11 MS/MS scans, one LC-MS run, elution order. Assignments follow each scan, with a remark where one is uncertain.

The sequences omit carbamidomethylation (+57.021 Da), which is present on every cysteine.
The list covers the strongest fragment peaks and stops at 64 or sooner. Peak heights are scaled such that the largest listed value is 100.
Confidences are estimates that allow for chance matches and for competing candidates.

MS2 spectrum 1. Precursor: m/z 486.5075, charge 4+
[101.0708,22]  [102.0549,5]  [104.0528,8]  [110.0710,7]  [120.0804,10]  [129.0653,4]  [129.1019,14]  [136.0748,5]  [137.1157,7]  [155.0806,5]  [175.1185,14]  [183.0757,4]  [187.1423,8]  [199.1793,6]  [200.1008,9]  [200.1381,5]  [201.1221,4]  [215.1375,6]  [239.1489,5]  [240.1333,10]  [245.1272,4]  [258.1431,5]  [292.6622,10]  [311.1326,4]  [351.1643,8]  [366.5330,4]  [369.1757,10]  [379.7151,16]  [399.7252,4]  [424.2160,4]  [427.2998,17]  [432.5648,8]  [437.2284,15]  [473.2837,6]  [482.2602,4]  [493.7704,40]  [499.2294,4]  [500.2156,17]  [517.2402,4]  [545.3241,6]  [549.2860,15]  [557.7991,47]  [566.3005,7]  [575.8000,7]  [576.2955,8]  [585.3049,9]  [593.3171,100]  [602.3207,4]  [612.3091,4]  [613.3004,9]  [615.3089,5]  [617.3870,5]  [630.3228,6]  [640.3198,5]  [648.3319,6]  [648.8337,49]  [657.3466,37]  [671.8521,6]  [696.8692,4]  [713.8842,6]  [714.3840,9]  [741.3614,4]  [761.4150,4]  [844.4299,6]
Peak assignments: a1 = 101.0708; Imm-E = 102.0549; Imm-M = 104.0528; b2-H2O++ = 120.0804; y1 = 175.1185; internal QA = 200.1008; b2-H2O = 239.1489; b2-NH3 = 240.1333; internal KE = 258.1431; y5-H2O++ = 292.6622; b3-NH3 = 369.1757; y6++ = 379.7151; y7++ = 437.2284; y4 = 473.2837; y8++ = 493.7704; b4-H2O = 499.2294; b4-NH3 = 500.2156; b4 = 517.2402; y9-NH3++ = 549.2860; y9++ = 557.7991; y10++ = 593.3171; y5 = 602.3207; b5-H2O = 612.3091; b5-NH3 = 613.3004; b5 = 630.3228; y11-NH3++ = 648.8337; y11++ = 657.3466; y12++ = 713.8842; y12++ M+1 = 714.3840; b6-NH3 = 741.3614
ID: QKEMLQAQLDREAQVR [secure]
Precursor mass error: -2.3 ppm | Backbone bonds with an ion: 10 of 15

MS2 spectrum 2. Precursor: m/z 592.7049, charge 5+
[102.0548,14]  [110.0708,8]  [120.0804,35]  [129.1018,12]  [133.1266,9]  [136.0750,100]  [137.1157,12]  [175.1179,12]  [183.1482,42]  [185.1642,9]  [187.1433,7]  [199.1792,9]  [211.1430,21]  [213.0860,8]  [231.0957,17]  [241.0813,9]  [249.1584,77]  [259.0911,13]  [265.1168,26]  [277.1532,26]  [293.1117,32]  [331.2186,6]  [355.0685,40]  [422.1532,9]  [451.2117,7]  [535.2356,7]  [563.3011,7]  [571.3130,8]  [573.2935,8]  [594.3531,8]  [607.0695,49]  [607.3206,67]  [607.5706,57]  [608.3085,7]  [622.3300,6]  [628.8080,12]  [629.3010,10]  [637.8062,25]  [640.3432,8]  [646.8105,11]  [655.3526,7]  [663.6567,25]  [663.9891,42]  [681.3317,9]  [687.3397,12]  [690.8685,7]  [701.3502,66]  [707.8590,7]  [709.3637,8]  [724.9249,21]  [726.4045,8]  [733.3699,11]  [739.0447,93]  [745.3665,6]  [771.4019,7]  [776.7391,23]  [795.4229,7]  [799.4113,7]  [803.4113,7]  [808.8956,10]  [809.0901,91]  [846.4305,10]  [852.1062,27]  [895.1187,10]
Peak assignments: Imm-E = 102.0548; Imm-Y = 136.0750; y1 = 175.1179; internal PI-CO = 183.1482; internal PI = 211.1430; internal EE-CO = 231.0957; internal EE-H2O = 241.0813; a2 = 249.1584; internal EE = 259.0911; internal YE-CO = 265.1168; b2 = 277.1532; internal YE = 293.1117; y2 = 331.2186; internal YEE = 422.1532; b4 = 535.2356; y9++ = 573.2935; y10-H2O++ = 628.8080; y10-NH3++ = 629.3010; y17+++ = 663.6567; y17+++ M+1 = 663.9891; y11++ = 681.3317; y18+++ = 701.3502; y19+++ = 739.0447; b6 = 745.3665; y20+++ = 776.7391; y14++ = 808.8956; y21+++ = 809.0901; y22+++ = 852.1062; y23+++ = 895.1187
ID: IYEEPIILSREPSASEEEKELGERR [secure]
Precursor mass error: -1.8 ppm | Backbone bonds with an ion: 12 of 24

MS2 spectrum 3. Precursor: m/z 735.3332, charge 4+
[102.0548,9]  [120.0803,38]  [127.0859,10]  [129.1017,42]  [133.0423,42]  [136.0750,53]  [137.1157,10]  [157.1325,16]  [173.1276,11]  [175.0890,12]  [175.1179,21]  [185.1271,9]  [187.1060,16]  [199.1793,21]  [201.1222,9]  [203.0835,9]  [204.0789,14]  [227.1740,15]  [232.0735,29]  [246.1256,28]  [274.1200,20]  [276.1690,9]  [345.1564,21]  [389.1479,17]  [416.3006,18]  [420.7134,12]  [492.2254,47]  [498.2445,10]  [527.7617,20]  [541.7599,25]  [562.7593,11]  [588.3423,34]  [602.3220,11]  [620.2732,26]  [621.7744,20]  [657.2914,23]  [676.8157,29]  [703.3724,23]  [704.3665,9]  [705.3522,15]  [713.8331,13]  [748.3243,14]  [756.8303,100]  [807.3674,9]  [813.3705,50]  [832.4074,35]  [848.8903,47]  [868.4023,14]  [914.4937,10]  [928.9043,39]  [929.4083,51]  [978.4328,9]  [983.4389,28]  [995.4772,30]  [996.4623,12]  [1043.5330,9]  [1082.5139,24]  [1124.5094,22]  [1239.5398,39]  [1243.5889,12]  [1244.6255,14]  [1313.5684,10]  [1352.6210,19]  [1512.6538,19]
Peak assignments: Imm-E = 102.0548; Imm-F = 120.0803; Imm-C(cam) = 133.0423; Imm-Y = 136.0750; internal AI-CO = 157.1325; y1 = 175.1179; internal AI = 185.1271; internal CA-CO = 204.0789; internal CA = 232.0735; internal IC-CO = 246.1256; internal IC = 274.1200; b2 = 276.1690; internal CAI = 345.1564; internal CLD = 389.1479; y3 = 416.3006; b8++ = 492.2254; y8++ = 498.2445; b9++ = 541.7599; y9++ = 562.7593; y5 = 588.3423; y10++ = 620.2732; b10++ = 621.7744; b11++ = 657.2914; y11++ = 676.8157; y6 = 703.3724; b6 = 705.3522; b12++ = 713.8331; y12-NH3++ = 748.3243; y12++ = 756.8303; y13++ = 813.3705; y7 = 832.4074; y14++ = 848.8903; b7 = 868.4023; y15++ = 928.9043; y15++ M+1 = 929.4083; y16++ = 978.4328; b8 = 983.4389; y8 = 995.4772; b9 = 1082.5139; y9 = 1124.5094; y10 = 1239.5398; b11 = 1313.5684; y11 = 1352.6210; y12 = 1512.6538
ID: FKKGDEYDVCAICLDEYEDGDKLR [secure]
Precursor mass error: -4.2 ppm | Backbone bonds with an ion: 17 of 23

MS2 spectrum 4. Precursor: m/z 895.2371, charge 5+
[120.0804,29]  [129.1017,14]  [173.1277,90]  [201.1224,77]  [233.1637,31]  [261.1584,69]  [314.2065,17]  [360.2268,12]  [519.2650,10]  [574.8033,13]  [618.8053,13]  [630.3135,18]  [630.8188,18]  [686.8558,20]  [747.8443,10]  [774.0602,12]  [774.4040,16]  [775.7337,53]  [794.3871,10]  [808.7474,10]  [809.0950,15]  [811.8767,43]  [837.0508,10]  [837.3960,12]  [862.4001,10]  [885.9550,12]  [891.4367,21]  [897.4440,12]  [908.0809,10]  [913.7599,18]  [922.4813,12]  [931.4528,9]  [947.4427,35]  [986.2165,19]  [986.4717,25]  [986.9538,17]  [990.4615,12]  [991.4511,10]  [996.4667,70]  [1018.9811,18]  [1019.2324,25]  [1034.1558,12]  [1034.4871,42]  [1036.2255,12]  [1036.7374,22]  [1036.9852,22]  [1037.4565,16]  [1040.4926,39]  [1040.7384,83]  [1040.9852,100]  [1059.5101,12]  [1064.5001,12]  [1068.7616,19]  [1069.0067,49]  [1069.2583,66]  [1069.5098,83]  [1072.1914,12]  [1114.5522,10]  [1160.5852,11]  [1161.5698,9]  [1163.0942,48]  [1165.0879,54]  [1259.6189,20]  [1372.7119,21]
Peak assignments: Imm-F = 120.0804; a2 = 173.1277; b2 = 201.1224; b3 = 314.2065; y4 = 519.2650; y10++ = 618.8053; b11++ = 630.3135; b11++ M+1 = 630.8188; b12++ = 686.8558; y6 = 794.3871; y14++ = 811.8767; y22+++ = 837.0508; y15++ = 862.4001; y24+++ = 913.7599; y7 = 922.4813; y25+++ = 947.4427; y26+++ = 996.4667; y27+++ = 1034.1558; y27+++ M+1 = 1034.4871; y29+++ = 1114.5522; b11 = 1259.6189; b12 = 1372.7119
ID: SLISMDEINKQLIFTTEDNGKENKTPSSDAQDKQFGTWR [probable]
Precursor mass error: -2.5 ppm | Backbone bonds with an ion: 15 of 38

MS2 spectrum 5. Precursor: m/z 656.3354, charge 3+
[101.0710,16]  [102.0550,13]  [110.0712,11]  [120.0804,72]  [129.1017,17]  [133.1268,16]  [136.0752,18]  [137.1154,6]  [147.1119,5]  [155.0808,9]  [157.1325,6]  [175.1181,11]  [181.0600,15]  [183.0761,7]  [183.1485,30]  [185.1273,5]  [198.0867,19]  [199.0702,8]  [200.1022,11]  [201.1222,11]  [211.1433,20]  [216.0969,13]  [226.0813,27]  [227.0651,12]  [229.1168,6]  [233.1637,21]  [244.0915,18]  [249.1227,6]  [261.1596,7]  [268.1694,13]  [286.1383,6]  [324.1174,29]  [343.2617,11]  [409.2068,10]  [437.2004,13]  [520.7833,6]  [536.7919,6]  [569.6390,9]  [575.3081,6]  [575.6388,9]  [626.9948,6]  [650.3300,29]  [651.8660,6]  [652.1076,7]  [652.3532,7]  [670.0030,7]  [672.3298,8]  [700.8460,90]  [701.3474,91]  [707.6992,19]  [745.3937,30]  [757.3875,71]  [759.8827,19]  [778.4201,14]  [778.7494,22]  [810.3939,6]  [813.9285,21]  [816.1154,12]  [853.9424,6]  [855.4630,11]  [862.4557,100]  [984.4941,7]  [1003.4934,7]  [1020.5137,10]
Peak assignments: a1 = 101.0710; Imm-E = 102.0550; Imm-F = 120.0804; y1 = 175.1181; internal PL-CO = 183.1485; internal PL = 211.1433; a2 = 216.0969; b2-H2O = 226.0813; b2-NH3 = 227.0651; internal FL-CO = 233.1637; b2 = 244.0915; internal TF = 249.1227; internal FL = 261.1596; b3-NH3 = 324.1174; b4-NH3 = 437.2004; y8++ = 520.7833; y15+++ = 575.3081; y15+++ M+1 = 575.6388; precursor-H2O+++ = 650.3300; y11++ = 672.3298; y12++ = 700.8460; y12++ M+1 = 701.3474; y13++ = 757.3875; y14++ = 813.9285; y15-NH3++ = 853.9424; y15++ = 862.4557
ID: QDPLLGSSETFNSFLRR [probable]
Precursor mass error: -3.3 ppm | Backbone bonds with an ion: 7 of 16

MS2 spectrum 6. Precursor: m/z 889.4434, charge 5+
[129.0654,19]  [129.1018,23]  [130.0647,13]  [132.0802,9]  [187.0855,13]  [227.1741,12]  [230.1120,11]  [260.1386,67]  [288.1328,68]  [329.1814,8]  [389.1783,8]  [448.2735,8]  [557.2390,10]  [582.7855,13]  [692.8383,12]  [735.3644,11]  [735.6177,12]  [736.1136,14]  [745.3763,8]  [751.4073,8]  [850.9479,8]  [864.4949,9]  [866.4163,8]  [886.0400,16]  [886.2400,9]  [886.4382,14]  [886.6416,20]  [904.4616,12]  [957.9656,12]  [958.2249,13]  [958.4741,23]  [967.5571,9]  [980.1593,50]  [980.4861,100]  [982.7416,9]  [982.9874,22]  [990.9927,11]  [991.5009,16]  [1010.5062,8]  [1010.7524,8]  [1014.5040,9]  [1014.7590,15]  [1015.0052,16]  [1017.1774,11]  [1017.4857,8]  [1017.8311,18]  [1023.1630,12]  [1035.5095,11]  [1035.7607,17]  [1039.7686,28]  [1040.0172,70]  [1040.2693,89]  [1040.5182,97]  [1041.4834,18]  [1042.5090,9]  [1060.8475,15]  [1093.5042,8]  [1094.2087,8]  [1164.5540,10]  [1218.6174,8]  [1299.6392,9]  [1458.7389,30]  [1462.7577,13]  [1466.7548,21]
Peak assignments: y1-H2O = 129.1018; a2 = 260.1386; b2 = 288.1328; internal TQV = 329.1814; b3 = 389.1783; y4 = 448.2735; b9++ = 582.7855; y11++ = 692.8383; y23+++ = 866.4163; precursor-NH3^5 = 886.0400; precursor-NH3^5 M+1 = 886.2400; precursor-NH3^5 M+2 = 886.4382; precursor-NH3^5 M+3 = 886.6416; y26+++ = 980.1593; y26+++ M+1 = 980.4861; y17++ = 990.9927; y17++ M+1 = 991.5009; y27+++ = 1023.1630; y28+++ = 1060.8475; y9 = 1093.5042; b9 = 1164.5540
ID: TWTQVYKEQVLEPMLNGTDKTPALISDYKEYHTDTTVK [probable]
Precursor mass error: -4.2 ppm | Backbone bonds with an ion: 11 of 37

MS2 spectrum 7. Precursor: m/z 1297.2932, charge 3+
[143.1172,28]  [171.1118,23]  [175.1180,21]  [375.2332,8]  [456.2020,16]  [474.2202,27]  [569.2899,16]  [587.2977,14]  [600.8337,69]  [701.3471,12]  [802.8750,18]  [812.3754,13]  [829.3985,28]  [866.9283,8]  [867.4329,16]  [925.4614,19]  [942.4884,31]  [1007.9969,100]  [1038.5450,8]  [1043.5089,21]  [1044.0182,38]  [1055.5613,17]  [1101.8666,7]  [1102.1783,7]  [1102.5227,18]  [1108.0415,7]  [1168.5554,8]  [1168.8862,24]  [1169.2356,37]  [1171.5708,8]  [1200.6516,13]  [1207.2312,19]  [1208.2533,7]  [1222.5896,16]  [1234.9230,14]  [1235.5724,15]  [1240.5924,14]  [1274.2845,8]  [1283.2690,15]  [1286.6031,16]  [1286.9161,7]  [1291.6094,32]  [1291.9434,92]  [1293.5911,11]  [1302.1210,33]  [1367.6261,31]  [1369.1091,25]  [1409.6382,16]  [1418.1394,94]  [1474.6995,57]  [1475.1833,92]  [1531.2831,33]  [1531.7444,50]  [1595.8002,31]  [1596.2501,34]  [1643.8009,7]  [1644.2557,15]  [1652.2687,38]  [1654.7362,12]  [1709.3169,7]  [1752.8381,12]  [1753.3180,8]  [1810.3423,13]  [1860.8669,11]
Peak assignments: a2 = 143.1172; b2 = 171.1118; y1 = 175.1180; y3 = 375.2332; b5-H2O = 456.2020; b5 = 474.2202; b6-H2O = 569.2899; b6 = 587.2977; y10++ = 600.8337; b7 = 701.3471; y13++ = 802.8750; b8-NH3 = 812.3754; b8 = 829.3985; y14++ = 866.9283; y14++ M+1 = 867.4329; b9-NH3 = 925.4614; b9 = 942.4884; y17++ = 1007.9969; b10-NH3 = 1038.5450; y18++ = 1043.5089; y18++ M+1 = 1044.0182; b10 = 1055.5613; y20++ = 1171.5708; y10 = 1200.6516; y32+++ = 1240.5924; precursor-NH3+++ = 1291.6094; precursor-NH3+++ M+1 = 1291.9434; y22-NH3++ = 1293.5911; y22++ = 1302.1210; y23++ = 1367.6261; y24-NH3++ = 1409.6382; y24++ = 1418.1394; y25++ = 1474.6995; y28-NH3++ = 1643.8009; y28++ = 1652.2687
ID: AVTDSINQLITMCTQQAPGQKECDNALRELETVR [secure]
Precursor mass error: -4.9 ppm | Backbone bonds with an ion: 17 of 33

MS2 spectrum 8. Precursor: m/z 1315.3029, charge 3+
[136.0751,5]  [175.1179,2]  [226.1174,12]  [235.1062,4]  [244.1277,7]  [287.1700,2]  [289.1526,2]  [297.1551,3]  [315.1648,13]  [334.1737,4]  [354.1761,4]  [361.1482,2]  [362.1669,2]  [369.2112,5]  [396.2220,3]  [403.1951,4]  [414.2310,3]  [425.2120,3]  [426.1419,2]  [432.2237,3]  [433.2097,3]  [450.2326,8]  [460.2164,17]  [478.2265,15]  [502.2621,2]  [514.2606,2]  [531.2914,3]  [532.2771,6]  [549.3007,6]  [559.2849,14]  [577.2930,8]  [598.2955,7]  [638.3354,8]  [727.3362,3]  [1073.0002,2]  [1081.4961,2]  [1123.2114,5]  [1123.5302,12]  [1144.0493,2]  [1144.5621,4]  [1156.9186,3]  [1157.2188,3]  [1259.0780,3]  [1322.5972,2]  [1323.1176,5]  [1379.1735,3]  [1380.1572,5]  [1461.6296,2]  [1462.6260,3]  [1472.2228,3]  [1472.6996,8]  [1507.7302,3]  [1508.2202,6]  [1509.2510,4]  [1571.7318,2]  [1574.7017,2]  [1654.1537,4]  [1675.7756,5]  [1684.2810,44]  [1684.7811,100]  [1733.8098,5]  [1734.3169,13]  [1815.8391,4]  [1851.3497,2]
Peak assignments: Imm-Y = 136.0751; y1 = 175.1179; b3-H2O = 226.1174; b3 = 244.1277; a4 = 287.1700; b4-H2O = 297.1551; b4 = 315.1648; internal VAY = 334.1737; internal PQQ = 354.1761; internal PQQA = 425.2120; a5 = 450.2326; b5-H2O = 460.2164; b5 = 478.2265; a6 = 549.3007; b6-H2O = 559.2849; b6 = 577.2930; y4 = 598.2955; y5 = 727.3362; y18++ = 1144.0493; y21++ = 1322.5972; y22++ = 1379.1735; y11 = 1461.6296; y11 M+1 = 1462.6260; y23++ = 1472.2228; y24++ = 1507.7302; y24++ M+1 = 1508.2202; y25++ = 1571.7318; y12 = 1574.7017; y27-NH3++ = 1675.7756; y27++ = 1684.2810; y27++ M+1 = 1684.7811; y28++ = 1733.8098; y28++ M+1 = 1734.3169
ID: GSVAYVPQQAWIQNDSLRENILFGCQLEEPYYR [probable]
Precursor mass error: -3.3 ppm | Backbone bonds with an ion: 15 of 32

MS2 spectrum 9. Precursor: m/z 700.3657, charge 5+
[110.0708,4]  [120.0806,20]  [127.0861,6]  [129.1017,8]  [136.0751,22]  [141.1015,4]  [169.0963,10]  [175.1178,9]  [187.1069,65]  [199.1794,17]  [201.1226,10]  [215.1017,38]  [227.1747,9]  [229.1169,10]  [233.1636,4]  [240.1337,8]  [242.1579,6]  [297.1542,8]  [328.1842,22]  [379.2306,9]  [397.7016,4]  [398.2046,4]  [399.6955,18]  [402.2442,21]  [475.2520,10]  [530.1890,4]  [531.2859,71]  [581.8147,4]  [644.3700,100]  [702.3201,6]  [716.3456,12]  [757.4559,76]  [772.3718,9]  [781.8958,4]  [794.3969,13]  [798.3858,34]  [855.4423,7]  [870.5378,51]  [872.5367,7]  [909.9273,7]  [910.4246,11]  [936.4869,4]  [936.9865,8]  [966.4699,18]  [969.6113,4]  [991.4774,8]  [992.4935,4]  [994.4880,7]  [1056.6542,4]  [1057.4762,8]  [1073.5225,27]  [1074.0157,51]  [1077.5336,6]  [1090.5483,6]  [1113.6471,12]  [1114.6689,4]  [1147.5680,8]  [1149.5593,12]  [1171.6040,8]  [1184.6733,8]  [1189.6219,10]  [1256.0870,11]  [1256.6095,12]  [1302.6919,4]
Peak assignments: Imm-F = 120.0806; internal PA-CO = 141.1015; internal PA = 169.0963; y1 = 175.1178; a2 = 187.1069; internal IL-CO = 199.1794; internal EV-CO = 201.1226; b2 = 215.1017; internal IL = 227.1747; internal EV = 229.1169; internal PAA = 240.1337; internal PAAG = 297.1542; b3 = 328.1842; y6++ = 379.2306; y3 = 402.2442; b4 = 475.2520; y4 = 531.2859; y5 = 644.3700; y6 = 757.4559; y7 = 870.5378; y8 = 969.6113; b8 = 991.4774; y9 = 1056.6542; b19++ = 1073.5225; b19++ M+1 = 1074.0157; b9 = 1090.5483; y10 = 1113.6471; b10 = 1147.5680; b24-H2O++ = 1256.0870; b24-NH3++ = 1256.6095
ID: DVLFLKDCVGPEVEKACANPAAGSVILLENLR [secure]
Precursor mass error: -3.9 ppm | Backbone bonds with an ion: 16 of 31

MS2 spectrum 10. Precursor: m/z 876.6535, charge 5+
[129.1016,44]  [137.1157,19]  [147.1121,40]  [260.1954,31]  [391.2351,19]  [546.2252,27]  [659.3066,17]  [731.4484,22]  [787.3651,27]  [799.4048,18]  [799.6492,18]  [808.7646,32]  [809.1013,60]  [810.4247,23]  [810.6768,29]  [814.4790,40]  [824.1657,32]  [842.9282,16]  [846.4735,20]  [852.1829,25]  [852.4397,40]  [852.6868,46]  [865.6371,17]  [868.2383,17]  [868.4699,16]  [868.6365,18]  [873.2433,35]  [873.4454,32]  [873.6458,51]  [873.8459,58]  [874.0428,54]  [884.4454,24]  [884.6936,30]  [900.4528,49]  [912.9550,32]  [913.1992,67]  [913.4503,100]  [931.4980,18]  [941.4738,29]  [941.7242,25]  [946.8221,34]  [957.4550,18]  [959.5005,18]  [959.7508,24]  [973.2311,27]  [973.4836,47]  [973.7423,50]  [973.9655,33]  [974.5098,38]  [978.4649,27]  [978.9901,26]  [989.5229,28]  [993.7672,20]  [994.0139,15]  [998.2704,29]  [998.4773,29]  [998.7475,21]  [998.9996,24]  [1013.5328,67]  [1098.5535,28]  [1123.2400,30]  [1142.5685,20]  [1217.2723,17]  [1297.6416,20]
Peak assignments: y1-H2O = 129.1016; y1 = 147.1121; y2 = 260.1954; y3 = 391.2351; b5 = 546.2252; b6 = 659.3066; y6 = 731.4484; b7 = 787.3651; y21+++ = 808.7646; y21+++ M+1 = 809.1013; y7 = 846.4735; precursor-NH3^5 = 873.2433; precursor-NH3^5 M+1 = 873.4454; precursor-NH3^5 M+2 = 873.6458; precursor-NH3^5 M+3 = 873.8459; b8 = 900.4528; y25+++ = 946.8221; y8 = 974.5098; b18++ = 978.4649; y26+++ = 989.5229; b9 = 1013.5328; b10 = 1142.5685
ID: [Gln->pyro-Glu]-QPAEHLQLLEEAAKEVADEVTRPRPSGEEVLQDIQVMLK [probable]
Precursor mass error: -3.8 ppm | Backbone bonds with an ion: 15 of 38

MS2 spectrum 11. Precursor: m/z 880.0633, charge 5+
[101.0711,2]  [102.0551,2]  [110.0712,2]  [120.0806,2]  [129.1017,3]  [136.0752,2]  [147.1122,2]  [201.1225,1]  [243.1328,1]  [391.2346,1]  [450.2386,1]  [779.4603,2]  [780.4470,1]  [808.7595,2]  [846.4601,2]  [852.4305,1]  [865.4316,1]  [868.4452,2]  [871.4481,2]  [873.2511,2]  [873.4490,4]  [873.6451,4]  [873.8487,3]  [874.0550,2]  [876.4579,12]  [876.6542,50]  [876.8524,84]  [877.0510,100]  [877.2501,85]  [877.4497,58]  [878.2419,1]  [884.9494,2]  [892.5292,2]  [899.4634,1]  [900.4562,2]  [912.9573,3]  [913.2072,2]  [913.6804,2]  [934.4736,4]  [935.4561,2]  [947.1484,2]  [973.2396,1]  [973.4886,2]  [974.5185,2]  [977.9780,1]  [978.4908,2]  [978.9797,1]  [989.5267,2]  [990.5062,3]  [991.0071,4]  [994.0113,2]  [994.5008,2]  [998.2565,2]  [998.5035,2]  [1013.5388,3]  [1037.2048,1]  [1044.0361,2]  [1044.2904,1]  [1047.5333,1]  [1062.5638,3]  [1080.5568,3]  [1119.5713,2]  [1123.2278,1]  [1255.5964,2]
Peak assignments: a1 = 101.0711; Imm-E = 102.0551; Imm-H = 110.0712; y1-H2O = 129.1017; y1 = 147.1122; y3 = 391.2346; b8-H2O++ = 450.2386; y21+++ = 808.7595; y7 = 846.4601; b23+++ = 852.4305; precursor-H2O^5 = 876.4579; precursor-NH3^5 = 876.6542; precursor-NH3^5 M+1 = 876.8524; precursor-NH3^5 M+2 = 877.0510; precursor-NH3^5 M+3 = 877.2501; b16-H2O++ = 884.9494; b8-H2O = 899.4634; b8-NH3 = 900.4562; y16-NH3++ = 912.9573; y8 = 974.5185; b18-H2O++ = 977.9780; b18-NH3++ = 978.4908; y26+++ = 989.5267; b9-NH3 = 1013.5388
ID: QPAEHLQLLEEAAKEVADEVTRPRPSGEEVLQDIQVMLK [uncertain]

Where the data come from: Biological source: Homo sapiens. Recorded for this sample: extract: whole proteome; method: triplex SILAC (light/medium/heavy), basic reversed-phase fractionation, Q Exactive; silac mix: light lenalidomide 1 uM, medium lenalidomide 10 uM, heavy DMSO; fraction: 19. Digestion: trypsin. Tandem mass spectra were obtained by HCD.